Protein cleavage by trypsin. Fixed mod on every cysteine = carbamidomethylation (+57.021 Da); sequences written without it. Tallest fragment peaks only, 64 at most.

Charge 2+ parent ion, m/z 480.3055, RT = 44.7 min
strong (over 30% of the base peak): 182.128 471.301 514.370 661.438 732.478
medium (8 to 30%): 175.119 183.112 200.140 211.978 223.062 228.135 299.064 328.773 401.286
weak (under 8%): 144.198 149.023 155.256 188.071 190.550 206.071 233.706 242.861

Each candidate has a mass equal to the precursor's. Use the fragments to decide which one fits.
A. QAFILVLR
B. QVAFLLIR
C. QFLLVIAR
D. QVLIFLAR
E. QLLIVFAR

B, namely QVAFLLIR.

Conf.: near certain
Peak labels: y1 175.12; y3 401.29; y4 514.37; y5 661.44; y6 732.48; b2 228.14; a2 200.14; precursor-H2O 2+ 471.30